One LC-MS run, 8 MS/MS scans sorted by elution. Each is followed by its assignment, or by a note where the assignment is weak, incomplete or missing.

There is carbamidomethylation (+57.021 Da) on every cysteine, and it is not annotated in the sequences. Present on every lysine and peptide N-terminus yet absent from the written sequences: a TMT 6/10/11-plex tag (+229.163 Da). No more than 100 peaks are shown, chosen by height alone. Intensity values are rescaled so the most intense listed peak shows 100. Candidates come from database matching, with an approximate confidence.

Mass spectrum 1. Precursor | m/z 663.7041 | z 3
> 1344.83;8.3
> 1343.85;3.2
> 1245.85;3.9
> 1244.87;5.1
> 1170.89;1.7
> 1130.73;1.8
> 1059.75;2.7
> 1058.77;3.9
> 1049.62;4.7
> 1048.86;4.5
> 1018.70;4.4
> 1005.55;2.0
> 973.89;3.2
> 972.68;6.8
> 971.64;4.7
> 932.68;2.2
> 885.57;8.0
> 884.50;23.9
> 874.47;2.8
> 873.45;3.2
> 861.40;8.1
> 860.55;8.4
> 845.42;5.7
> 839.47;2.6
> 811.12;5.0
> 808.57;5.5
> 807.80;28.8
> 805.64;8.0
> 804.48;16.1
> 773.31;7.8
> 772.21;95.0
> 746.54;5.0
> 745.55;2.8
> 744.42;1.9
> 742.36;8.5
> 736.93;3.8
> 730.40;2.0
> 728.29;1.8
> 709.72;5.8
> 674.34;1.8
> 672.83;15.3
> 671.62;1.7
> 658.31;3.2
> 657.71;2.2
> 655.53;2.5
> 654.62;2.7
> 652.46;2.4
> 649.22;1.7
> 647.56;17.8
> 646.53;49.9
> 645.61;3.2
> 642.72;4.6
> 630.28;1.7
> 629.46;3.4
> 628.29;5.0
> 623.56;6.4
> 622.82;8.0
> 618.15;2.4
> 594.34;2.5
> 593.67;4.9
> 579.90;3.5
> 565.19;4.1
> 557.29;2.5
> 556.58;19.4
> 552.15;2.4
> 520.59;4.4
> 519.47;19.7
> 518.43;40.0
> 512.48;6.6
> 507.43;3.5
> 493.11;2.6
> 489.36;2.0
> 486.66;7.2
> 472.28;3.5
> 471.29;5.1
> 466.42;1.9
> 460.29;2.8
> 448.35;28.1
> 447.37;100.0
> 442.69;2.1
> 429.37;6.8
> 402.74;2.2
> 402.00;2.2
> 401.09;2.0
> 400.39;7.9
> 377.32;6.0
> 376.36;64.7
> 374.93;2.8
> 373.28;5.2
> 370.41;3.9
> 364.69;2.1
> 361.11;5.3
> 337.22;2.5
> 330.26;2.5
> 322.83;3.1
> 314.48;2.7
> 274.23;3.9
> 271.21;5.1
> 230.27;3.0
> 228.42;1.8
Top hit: AVAQGN(+0.98)LSSADVQAAK 60% or AVAQ(+0.98)GNLSSADVQAAK 40%
Localization is not certain.
Precursor neutral mass: 1988.090 Da
Peaks accounted for for the first candidate: 376.36 (y1), 377.32 (y1 isotope), 400.39 (b2), 429.37 (y2-H2O), 447.37 (y2), 448.35 (y2 isotope), 471.29 (b3), 518.43 (y3), 556.58 (b10-H2O(2+)), 622.82 (b11(2+)), 646.53 (y4), 647.56 (y4 isotope), 672.83 (b12(2+)), 745.55 (y5), 772.21 (b14(2+)), 807.80 (b15(2+)), 860.55 (y6), 884.50 (b7), 885.57 (b7 isotope), 971.64 (b8), 1018.70 (y8), 1058.77 (b9), 1059.75 (b9 isotope), 1343.85 (b12)

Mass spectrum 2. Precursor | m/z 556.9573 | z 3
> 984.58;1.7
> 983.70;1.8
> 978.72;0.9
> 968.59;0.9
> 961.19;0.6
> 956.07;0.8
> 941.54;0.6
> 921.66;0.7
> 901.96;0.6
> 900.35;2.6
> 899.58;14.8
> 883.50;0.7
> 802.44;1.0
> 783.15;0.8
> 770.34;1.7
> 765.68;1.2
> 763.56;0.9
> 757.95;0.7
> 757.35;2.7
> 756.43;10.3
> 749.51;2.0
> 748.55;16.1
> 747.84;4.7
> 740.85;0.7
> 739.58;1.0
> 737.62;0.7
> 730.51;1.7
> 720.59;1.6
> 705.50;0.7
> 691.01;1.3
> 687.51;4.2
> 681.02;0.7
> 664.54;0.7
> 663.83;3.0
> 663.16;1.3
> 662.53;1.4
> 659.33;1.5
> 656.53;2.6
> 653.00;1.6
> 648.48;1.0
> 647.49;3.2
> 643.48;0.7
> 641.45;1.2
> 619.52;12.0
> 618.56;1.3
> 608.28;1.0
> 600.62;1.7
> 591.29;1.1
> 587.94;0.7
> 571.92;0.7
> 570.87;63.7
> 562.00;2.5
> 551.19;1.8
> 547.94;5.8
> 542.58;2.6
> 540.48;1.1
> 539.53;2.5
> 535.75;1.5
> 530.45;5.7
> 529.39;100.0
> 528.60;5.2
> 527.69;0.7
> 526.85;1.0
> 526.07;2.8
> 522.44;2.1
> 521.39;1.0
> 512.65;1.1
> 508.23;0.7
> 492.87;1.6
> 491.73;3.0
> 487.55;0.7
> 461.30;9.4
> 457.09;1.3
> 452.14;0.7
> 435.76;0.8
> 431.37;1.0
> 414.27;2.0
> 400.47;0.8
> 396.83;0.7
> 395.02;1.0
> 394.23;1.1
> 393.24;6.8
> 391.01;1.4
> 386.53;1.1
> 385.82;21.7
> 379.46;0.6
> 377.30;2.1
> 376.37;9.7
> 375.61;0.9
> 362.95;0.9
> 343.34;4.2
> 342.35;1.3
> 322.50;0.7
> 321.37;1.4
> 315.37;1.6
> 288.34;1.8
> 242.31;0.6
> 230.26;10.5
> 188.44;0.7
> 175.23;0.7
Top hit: unknown
Precursor neutral mass: 1667.850 Da

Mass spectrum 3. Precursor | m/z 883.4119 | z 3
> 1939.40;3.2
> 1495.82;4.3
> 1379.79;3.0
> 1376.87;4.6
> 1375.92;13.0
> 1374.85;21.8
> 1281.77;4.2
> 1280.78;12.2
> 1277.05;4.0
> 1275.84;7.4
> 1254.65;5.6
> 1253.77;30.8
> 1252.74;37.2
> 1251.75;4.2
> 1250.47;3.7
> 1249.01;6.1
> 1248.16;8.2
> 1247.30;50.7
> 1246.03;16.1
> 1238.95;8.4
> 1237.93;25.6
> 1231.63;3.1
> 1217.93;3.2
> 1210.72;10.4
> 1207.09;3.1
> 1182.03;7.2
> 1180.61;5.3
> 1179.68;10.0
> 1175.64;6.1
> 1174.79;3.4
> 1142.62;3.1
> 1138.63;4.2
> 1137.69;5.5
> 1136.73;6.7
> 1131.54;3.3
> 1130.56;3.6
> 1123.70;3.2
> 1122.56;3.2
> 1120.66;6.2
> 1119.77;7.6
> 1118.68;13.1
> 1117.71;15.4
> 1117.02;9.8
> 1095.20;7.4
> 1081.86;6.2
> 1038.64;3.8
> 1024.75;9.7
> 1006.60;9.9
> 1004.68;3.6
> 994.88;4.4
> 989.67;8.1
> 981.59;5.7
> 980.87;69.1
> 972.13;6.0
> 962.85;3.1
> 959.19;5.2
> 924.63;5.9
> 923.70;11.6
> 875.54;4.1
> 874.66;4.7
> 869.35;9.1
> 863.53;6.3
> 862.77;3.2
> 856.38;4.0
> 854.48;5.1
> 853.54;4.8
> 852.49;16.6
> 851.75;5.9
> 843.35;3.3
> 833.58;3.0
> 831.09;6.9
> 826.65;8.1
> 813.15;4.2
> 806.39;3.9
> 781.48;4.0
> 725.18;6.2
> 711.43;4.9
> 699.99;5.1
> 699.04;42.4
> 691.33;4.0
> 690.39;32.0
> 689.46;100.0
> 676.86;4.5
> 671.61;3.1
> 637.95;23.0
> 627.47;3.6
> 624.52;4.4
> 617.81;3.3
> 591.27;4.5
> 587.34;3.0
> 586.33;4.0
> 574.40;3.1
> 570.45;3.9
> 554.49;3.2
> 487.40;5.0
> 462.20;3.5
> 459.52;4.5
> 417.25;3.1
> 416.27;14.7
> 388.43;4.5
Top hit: GEASDYATLDVTGGAYTTYASQR plus a sodium ion in place of a proton (+21.982 Da), site not determined 90%
Precursor neutral mass: 2647.214 Da
Peaks accounted for: 388.43 (a2), 416.27 (b2), 417.25 (b2 isotope), 459.52 (a3), 487.40 (b3), 574.40 (b4), 624.52 (y5), 689.46 (b5), 690.39 (b5 isotope), 813.15 (y15(2+)), 826.65 (y7), 852.49 (b6), 853.54 (b6 isotope), 863.53 (y16(2+)), 923.70 (b7), 924.63 (b7 isotope), 962.85 (b17(2+)), 980.87 (y18(2+)), 989.67 (y8), 1006.60 (b8-H2O), 1024.75 (b8), 1081.86 (y20(2+)), 1117.02 (y21(2+)), 1117.71 (y10), 1118.68 (y10 isotope), 1174.79 (y11), 1237.93 (b22(2+)), 1275.84 (y12), 1374.85 (y13), 1375.92 (y13 isotope)

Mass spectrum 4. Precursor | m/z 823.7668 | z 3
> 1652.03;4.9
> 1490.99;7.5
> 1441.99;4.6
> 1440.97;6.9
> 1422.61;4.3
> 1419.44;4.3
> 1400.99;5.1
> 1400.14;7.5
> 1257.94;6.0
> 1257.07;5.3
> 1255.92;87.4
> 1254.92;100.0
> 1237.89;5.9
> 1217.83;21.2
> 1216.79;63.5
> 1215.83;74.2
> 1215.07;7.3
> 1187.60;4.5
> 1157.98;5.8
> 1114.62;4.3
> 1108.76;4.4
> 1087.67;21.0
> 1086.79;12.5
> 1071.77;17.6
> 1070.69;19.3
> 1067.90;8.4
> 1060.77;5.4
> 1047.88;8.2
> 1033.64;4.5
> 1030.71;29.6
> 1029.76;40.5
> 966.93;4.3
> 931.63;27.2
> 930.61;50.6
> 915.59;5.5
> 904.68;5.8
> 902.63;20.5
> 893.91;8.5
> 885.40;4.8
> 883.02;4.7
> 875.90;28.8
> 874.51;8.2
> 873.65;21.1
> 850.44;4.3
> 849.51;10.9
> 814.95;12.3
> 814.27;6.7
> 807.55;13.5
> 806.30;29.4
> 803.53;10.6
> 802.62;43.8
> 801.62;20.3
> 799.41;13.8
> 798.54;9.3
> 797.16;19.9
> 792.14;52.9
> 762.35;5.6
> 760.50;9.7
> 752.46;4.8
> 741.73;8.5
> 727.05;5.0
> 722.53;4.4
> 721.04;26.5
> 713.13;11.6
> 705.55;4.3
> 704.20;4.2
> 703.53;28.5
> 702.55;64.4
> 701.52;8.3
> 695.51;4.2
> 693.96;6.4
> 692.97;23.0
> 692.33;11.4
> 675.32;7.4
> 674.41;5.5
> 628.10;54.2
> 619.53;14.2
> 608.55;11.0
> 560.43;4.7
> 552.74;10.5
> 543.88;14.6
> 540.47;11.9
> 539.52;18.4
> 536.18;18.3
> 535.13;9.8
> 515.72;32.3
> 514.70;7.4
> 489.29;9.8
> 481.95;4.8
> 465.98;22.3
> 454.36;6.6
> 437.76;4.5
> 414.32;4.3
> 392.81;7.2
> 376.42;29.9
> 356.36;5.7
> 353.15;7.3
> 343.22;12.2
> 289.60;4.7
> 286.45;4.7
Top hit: VSAEN(+0.98)AAGVGEPSPATVYYK 90%
Modified residues: deamidation on N5
Matched intensity: 62%
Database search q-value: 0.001
Precursor neutral mass: 2468.279 Da
Order not fixed by the main ion series: V1-A6, P12-S13, P14-A15
Peaks accounted for: 376.42 (y1), 465.98 (b8(2+)), 515.72 (b9(2+)), 535.13 (b10-H2O(2+)), 536.18 (y7(2+)), 539.52 (y2), 543.88 (b10(2+)), 608.55 (b11(2+)), 628.10 (y9(2+)), 702.55 (y3), 703.53 (y3 isotope), 721.04 (y11(2+)), 799.41 (y13(2+)), 801.62 (y4), 802.62 (b6), 803.53 (b6 isotope), 873.65 (b7), 874.51 (b7 isotope), 902.63 (y5), 930.61 (b8), 931.63 (b8 isotope), 1029.76 (b9), 1030.71 (b9 isotope), 1047.88 (b19(2+)), 1070.69 (y7), 1086.79 (b10), 1215.83 (b11), 1216.79 (b11 isotope), 1237.89 (y9-NH3), 1254.92 (y9), 1255.92 (y9 isotope), 1440.97 (y11), 1441.99 (y11 isotope)

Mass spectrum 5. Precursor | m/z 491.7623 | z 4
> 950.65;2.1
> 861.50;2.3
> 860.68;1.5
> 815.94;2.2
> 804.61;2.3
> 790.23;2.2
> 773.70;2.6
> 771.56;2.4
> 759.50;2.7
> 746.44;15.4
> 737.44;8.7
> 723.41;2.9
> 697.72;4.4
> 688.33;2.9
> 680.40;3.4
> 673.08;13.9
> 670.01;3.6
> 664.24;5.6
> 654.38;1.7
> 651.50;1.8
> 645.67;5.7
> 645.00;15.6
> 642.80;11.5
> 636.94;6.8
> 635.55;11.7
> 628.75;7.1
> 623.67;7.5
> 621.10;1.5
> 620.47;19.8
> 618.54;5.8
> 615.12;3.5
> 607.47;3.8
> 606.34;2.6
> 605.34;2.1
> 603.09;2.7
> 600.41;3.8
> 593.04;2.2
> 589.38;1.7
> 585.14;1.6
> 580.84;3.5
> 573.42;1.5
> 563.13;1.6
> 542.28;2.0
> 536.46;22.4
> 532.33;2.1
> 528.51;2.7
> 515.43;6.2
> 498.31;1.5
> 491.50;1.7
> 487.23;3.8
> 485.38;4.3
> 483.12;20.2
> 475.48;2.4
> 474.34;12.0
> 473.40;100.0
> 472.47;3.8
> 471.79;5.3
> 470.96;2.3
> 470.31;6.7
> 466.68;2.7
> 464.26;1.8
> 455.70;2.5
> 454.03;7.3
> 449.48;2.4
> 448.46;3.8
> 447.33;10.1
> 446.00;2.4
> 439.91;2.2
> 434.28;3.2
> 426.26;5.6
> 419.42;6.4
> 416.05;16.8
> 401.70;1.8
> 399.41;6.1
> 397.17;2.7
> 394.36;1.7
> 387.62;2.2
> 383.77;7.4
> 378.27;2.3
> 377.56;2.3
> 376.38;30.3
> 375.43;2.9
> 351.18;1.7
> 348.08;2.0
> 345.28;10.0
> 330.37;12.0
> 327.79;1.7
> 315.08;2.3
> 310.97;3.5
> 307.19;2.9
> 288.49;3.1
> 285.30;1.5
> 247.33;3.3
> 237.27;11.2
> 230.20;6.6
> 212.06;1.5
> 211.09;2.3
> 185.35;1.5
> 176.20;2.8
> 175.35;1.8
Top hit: DGIHNLENIAFPK with a calcium ion in place of two protons (+37.947 Da) (unlocalised) 90%
Precursor neutral mass: 1963.020 Da
Peaks accounted for: 237.27 (y2(2+)), 376.38 (y1), 377.56 (y1 isotope), 473.40 (y2), 474.34 (y2 isotope), 620.47 (y3), 673.08 (b10(2+)), 737.44 (b11-H2O(2+)), 746.44 (b11(2+))

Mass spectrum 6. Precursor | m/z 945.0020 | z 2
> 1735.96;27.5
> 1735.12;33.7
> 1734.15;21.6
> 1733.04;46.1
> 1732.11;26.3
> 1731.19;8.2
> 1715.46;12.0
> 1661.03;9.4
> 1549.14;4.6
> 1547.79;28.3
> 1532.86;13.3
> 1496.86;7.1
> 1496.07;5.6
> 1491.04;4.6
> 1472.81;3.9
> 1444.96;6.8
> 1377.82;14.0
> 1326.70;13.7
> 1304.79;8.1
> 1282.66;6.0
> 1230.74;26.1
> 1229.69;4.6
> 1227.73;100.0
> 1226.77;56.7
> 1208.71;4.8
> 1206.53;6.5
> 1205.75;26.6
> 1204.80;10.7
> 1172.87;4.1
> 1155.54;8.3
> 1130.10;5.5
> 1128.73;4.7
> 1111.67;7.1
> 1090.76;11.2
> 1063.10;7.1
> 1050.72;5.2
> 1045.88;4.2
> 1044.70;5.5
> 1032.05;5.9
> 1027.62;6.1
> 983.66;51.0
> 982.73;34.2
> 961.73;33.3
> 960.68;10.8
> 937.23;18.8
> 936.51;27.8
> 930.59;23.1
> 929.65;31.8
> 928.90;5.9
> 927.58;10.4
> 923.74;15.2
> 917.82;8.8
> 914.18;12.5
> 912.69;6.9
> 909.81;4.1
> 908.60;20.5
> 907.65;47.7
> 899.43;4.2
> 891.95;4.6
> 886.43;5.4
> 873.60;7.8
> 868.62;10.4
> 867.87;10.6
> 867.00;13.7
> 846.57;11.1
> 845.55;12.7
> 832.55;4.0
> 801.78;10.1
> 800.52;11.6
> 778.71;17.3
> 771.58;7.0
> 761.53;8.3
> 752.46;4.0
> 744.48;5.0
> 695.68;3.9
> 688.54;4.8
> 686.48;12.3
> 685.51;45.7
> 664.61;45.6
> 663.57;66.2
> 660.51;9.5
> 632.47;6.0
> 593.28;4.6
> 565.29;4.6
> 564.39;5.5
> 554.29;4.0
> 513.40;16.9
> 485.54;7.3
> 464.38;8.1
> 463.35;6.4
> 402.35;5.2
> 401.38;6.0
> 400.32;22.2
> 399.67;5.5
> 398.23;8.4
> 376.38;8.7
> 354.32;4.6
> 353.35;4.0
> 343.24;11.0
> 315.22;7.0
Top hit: IGIFGQDEDVTSK, carrying a sodium ion in place of a proton (+21.982 Da) at an undetermined site 90%
Precursor neutral mass: 1887.989 Da
Peaks accounted for: 343.24 (b1), 376.38 (y1), 400.32 (b2), 401.38 (b2 isotope), 463.35 (y2), 485.54 (a3), 513.40 (b3), 564.39 (y3), 632.47 (a4), 660.51 (b4), 663.57 (y4), 761.53 (y5-NH3), 778.71 (y5), 845.55 (b6), 907.65 (y6), 908.60 (y6 isotope), 982.73 (b7), 1027.62 (y7-NH3), 1044.70 (y7), 1045.88 (y7 isotope), 1111.67 (b8), 1172.87 (y8), 1208.71 (b9-H2O), 1226.77 (b9), 1229.69 (y9), 1472.81 (y11-NH3), 1496.86 (b12-NH3)

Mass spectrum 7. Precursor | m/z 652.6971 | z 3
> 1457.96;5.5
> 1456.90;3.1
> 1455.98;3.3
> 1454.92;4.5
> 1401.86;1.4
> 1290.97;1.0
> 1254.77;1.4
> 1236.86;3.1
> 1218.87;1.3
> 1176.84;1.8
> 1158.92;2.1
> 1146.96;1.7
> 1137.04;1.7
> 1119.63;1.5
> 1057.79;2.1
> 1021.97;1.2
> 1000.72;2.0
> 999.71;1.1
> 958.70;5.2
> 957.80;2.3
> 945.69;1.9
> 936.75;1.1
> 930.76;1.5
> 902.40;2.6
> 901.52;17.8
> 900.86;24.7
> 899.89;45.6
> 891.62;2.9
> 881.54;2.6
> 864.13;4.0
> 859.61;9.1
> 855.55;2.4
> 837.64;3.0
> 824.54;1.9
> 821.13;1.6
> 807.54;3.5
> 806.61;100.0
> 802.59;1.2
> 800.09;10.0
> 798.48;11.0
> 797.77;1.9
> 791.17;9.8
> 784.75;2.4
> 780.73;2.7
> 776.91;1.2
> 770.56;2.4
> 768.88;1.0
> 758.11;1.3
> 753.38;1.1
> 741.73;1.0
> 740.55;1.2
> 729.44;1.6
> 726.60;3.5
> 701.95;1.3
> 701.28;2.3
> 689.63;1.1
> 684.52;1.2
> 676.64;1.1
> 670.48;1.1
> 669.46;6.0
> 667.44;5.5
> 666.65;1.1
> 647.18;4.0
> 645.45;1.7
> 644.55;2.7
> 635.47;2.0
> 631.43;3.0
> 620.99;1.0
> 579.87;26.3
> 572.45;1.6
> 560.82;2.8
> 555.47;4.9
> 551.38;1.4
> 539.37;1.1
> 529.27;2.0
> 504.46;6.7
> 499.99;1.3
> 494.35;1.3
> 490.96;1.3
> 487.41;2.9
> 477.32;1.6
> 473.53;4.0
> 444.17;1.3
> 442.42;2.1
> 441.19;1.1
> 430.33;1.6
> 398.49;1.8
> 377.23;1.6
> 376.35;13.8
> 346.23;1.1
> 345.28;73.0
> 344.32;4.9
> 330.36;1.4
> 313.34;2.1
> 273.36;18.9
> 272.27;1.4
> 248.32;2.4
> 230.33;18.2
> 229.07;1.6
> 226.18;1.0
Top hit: no reliable match
Precursor neutral mass: 1955.069 Da

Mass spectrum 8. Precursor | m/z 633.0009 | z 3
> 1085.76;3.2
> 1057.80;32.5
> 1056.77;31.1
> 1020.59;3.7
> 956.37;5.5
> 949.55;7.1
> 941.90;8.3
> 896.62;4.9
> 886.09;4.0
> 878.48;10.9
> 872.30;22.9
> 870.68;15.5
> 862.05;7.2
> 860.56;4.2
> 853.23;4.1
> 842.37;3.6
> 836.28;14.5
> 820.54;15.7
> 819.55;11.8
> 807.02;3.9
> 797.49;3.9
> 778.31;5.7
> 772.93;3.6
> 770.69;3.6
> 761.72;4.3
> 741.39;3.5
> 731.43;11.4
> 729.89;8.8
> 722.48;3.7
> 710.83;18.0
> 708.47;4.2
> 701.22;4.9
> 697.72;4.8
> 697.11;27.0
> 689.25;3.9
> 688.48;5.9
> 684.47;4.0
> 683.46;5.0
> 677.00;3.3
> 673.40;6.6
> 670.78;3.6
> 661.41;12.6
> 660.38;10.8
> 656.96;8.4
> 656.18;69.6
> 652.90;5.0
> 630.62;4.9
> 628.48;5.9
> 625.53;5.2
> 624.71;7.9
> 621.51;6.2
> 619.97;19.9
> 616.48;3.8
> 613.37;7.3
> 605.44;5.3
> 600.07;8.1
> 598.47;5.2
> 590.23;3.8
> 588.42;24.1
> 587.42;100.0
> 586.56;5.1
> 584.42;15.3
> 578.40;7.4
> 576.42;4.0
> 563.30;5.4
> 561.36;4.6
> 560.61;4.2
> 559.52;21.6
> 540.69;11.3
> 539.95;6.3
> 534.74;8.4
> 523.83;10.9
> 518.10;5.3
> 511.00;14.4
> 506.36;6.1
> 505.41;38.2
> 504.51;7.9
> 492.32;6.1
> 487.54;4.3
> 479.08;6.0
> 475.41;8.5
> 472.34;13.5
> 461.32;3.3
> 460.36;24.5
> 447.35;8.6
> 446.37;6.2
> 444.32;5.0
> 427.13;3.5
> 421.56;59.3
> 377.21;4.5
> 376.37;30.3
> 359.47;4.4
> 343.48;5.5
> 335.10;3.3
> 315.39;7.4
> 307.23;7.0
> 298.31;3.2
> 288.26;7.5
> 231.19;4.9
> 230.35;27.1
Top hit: LEDLLQDAQDEK and a sodium ion in place of a proton (+21.982 Da), position not fixed by the fragments 90%
Precursor neutral mass: 1895.981 Da
Peaks accounted for: 315.39 (a1), 376.37 (y1), 377.21 (y1 isotope), 421.56 (y5(2+)), 472.34 (b2), 505.41 (y2), 506.36 (y2 isotope), 587.42 (b3), 588.42 (b3 isotope), 656.18 (y9(2+)), 697.11 (b10(2+)), 1056.77 (b7)

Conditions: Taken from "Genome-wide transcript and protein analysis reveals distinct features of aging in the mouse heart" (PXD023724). In terms of species, the sample is from Mus musculus. Sample conditions: strain: Diversity Outbred; material: heart; mixed in run: 10 mice of ages 6, 12 and 18 months, both sexes. Enzymatic digestion was performed using trypsin. Acquisition details: instrument Orbitrap Fusion, fragmentation CID. Fragments were measured at unit resolution, so match them within 0.5 m/z.